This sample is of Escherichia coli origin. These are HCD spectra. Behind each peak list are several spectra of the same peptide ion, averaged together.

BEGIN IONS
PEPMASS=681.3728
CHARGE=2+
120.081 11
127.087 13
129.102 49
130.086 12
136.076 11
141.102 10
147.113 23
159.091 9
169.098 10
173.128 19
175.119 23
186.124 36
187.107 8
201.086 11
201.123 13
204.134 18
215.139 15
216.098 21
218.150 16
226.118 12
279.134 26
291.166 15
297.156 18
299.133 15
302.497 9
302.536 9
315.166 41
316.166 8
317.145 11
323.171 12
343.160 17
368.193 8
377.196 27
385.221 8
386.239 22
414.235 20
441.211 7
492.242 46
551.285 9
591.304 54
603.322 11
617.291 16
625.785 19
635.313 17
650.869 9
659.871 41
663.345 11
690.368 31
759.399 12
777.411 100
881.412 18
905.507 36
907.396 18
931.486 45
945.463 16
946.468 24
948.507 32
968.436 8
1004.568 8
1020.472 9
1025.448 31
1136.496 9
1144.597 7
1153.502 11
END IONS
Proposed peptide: LSNVK[+43.0058]SVVNSSGK
Posterior probability: 99%
Formula: C56H100N18O21
Share of listed intensity explained: 48%
Backbone bonds with an ion: 9 of 12
Protein's organism: Escherichia coli
Residues the ladder does not order: L1-S2, S6-V7, N9-S10
Matched peaks: 147.113 is y1+, 204.134 is y2+, 291.166 is y3+, 492.242 is y5+, 591.304 is y6+, 777.411 is y8+, 948.507 is y9+, 201.123 is b2+, 315.166 is b3+, 414.235 is b4+, 129.102 is y1-H2O+, 130.086 is y1-NH3+, 186.124 is y2-H2O+, 187.107 is y2-NH3+, 759.399 is y8-H2O+, 931.486 is y9-NH3+, 1144.597 is y11-NH3+, 297.156 is b3-H2O+, 173.128 is a2+, 386.239 is a4+, 385.221 is int(NVK[+43.0058]), 316.166 is b3+ iso1